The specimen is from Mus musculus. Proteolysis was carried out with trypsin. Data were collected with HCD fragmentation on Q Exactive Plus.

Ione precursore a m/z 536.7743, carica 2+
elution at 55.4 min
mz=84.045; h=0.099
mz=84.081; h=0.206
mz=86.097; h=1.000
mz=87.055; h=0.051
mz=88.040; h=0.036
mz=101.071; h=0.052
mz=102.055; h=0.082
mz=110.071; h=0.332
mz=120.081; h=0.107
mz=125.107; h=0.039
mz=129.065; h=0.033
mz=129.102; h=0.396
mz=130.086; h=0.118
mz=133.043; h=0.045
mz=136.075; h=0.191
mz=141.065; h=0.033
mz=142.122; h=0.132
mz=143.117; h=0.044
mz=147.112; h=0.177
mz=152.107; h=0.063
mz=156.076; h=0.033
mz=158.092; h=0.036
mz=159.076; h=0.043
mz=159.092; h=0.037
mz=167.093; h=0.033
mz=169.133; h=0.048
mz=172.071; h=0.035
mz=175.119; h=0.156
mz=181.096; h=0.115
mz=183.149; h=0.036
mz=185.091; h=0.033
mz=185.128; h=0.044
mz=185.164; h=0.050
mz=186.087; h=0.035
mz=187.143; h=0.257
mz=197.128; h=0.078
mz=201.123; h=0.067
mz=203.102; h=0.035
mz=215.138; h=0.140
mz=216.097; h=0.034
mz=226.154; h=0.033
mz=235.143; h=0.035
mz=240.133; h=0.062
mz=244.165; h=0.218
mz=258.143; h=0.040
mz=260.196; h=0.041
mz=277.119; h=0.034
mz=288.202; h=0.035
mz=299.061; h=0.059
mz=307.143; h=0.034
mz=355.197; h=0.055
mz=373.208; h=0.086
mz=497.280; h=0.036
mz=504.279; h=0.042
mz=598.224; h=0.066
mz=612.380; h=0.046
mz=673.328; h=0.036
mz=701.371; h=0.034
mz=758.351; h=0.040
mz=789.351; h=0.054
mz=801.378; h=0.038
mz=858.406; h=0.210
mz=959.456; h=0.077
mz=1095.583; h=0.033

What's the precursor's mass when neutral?
The m/z less the proton mass (1.00728), all multiplied by 2, is 1071.534 Da.

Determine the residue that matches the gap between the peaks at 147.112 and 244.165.
The gap equals 97.053 and corresponds to proline (P), which has a residue mass of 97.053.

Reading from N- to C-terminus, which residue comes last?
K = lysine.

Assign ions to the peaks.
y1+ (147.112); y2+ (244.165); y3+ (373.208); y5+ (673.328); y8+ (858.406); y9+ (959.456); b2+ (215.138); y1-H2O+ (129.102); y1-NH3+ (130.086); y2-H2O+ (226.154); y3-H2O+ (355.197); b2-H2O+ (197.128); a2+ (187.143); int GA-CO (101.071); int GA (129.065); int TG-H2O (141.065); int AN-CO (158.092); int TG (159.076); int AN (186.087); int TGG (216.097); immonium K-NH3 (84.081); immonium L/I (86.097); immonium N (87.055); immonium W (159.092)

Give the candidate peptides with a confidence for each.
LTGGANWQ[Deamidated]PK [95%]

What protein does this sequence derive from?
Clathrin coat assembly protein AP180 (Snap91, Q61548), residues 787 to 796.